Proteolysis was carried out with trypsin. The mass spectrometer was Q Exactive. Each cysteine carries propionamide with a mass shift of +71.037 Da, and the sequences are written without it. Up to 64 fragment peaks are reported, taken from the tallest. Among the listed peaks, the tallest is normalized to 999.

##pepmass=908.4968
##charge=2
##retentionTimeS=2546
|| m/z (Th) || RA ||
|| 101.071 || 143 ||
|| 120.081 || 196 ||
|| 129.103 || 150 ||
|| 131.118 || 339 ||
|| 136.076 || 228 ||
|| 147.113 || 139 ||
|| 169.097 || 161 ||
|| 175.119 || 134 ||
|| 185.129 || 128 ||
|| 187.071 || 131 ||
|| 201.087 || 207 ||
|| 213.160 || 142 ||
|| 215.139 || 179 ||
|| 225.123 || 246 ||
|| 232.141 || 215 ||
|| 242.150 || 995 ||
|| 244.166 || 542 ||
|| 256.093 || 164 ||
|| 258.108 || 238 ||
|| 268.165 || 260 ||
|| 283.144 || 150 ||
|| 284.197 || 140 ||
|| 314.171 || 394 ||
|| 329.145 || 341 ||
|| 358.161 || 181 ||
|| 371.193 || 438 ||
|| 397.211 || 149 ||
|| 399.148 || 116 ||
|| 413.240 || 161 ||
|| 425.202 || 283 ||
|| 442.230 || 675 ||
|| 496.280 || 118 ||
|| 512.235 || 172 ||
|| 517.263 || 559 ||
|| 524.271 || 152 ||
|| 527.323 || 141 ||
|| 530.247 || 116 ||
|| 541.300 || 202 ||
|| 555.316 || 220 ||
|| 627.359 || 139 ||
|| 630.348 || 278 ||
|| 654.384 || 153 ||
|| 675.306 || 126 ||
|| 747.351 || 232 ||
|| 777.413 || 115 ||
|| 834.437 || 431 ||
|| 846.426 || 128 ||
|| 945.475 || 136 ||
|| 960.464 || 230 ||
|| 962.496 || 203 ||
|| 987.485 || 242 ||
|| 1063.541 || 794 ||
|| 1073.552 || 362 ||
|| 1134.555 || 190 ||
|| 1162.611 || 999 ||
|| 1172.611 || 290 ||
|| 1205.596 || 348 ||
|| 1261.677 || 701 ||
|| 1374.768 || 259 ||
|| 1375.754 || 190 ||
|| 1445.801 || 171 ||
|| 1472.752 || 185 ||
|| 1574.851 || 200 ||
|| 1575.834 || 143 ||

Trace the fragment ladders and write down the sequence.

At charge 2+, a precursor m/z of 908.4968 gives a neutral mass of 1814.979 Da.

The y series is read from the C-terminus and starts from water plus a proton (19.018):
y1 147.113: +128.095 = K
y2 244.166: +97.053 = P
y? 517.263: +273.097 = possibly C(+71.04) + V, or S + W (order not shown)
y? 630.348: +113.085 = L/I
y? 777.413: +147.065 = F
y? 834.437: +57.024 = G
y? 962.496: +128.059 = Q
y? 1063.541: +101.045 = T
y? 1162.611: +99.070 = V
y? 1261.677: +99.066 = V
y? 1374.768: +113.091 = L/I
y? 1445.801: +71.033 = A
y? 1574.851: +129.050 = E
From the final y ion to the full peptide (MH+): 241.14 = possibly L/I + Q (order not shown)

b-ion ladder, read starting at the N-terminus, from a single proton (1.007):
b2 242.150: +241.143 = possibly L/I + Q (order not shown)
b3 371.193: +129.043 = E
b4 442.230: +71.037 = A
b5 555.316: +113.086 = L/I
b6 654.384: +99.068 = V

Partial sequence: <gap 241.143>EALVVTQGFL<gap 273.097>PK. Leu and Ile weigh the same, so both are written L.

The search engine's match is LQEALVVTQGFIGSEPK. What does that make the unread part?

241.143: LQ, 241.143 by calculation
273.097: GSE, 273.096 by calculation
Total: 1814.978 Da calculated, 1814.979 Da from the precursor.

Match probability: 99%
Explained peaks:
y1: 147.113
y2: 244.166
y5: 517.263
y6: 630.348
y7: 777.413
y8: 834.437
y9: 962.496
y10: 1063.541
y11: 1162.611
y12: 1261.677
y13: 1374.768
y14: 1445.801
y15: 1574.851
b2: 242.150
b3: 371.193
b4: 442.230
b5: 555.316
b6: 654.384
y1-H2O: 129.103
y9-NH3: 945.475
b2-NH3: 225.123
b4-NH3: 425.202
a5: 527.323
int(AL): 185.129
int(EA): 201.087
int(LV): 213.160
int(QE): 258.108
int(ALV): 284.197
int(EAL): 314.171
int(QEA): 329.145
int(EALV): 413.240
imm Q: 101.071
imm F: 120.081
Likely interfering peptide: IEDATLVLNVGDEVEAK/2 at m/z 907.98, with b3 358.161, b5 530.247, y7 747.351, y8 846.426, y9 960.464, y10 1073.552, y11 1172.611